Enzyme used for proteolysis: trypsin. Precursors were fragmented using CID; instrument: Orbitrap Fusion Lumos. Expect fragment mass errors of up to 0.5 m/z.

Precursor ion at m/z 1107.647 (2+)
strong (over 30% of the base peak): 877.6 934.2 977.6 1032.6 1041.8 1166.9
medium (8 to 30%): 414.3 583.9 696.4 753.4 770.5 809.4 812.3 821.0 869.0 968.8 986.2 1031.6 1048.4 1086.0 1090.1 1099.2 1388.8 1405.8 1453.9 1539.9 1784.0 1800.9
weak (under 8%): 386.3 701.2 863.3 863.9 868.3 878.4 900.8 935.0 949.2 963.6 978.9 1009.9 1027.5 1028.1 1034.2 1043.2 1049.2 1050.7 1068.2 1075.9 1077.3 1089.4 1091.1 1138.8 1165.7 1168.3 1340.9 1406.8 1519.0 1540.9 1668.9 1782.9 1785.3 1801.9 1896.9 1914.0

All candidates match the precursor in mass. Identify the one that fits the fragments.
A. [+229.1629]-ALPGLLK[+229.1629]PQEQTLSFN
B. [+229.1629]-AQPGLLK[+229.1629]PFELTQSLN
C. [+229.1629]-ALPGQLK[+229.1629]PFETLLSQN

Selected: C, [+229.1629]-ALPGQLK[+229.1629]PFETLLSQN.

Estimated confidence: high, 99%
Labelled peaks:
* 934.2 = b13²⁺
* 877.6 = b12²⁺
* 1166.9 = b7
* 1041.8 = b15²⁺
* 977.6 = b14²⁺
* 1032.6 = b15-H2O²⁺
* 770.5 = b10²⁺
* 1784.0 = y14-NH3
* 821.0 = b11²⁺
* 1800.9 = y14
* 414.3 = b2
* 1048.4 = y9
* 809.4 = b6
* 1539.9 = b10
* 696.4 = b5
* 1405.8 = y10
* 1388.8 = y10-NH3
* 1801.9 = y14 iso1
* 1914.0 = y15
* 386.3 = a2
* 1540.9 = b10 iso1
* 1138.8 = a7
* 1896.9 = y15-NH3
* 1782.9 = y14-H2O
* 1406.8 = y10 iso1